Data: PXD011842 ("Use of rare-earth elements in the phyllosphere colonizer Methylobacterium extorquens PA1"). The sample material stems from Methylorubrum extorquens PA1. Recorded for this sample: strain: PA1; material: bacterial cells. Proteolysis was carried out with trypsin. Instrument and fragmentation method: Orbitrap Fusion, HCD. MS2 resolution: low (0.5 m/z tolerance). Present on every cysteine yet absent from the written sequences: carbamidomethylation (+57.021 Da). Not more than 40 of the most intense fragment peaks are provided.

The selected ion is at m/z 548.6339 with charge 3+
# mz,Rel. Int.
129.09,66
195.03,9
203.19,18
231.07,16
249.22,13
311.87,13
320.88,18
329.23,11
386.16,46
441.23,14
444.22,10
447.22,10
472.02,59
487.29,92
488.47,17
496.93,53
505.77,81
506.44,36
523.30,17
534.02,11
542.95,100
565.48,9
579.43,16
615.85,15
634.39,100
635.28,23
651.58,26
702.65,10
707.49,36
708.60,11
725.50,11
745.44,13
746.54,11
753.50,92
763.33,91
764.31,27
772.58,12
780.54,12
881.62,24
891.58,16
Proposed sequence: TEGRVPLKEFTGPGR (prob. 99%)
Molecular formula: C72H118N22O22
Calculated monoisotopic mass: 1642.8791 Da
Explained intensity: 73%
Bond coverage: 9 of 14
Protein: 30S ribosomal protein S1 (rpsA, A0A1S1P200)
Position in protein: 54-68
Protein's organism: Methylorubrum extorquens
Order not fixed by the main ion series: T1-E2, G3-R4, V5-P6, P13-R15
Explained peaks:
542.95 → precursor-H2O+++
634.39 → y6
753.50 → b7
487.29 → y5
763.33 → y7
505.77 → b9++
472.02 → y13+++ or b13+++
496.93 → b9-H2O++
386.16 → y4
764.31 → y7 13C
881.62 → b8
635.28 → y6 13C
203.19 → a2
320.88 → b6++
488.47 → y5 13C
891.58 → y8
231.07 → b2
579.43 → b10++
441.23 → b8++
329.23 → y3
444.22 → b4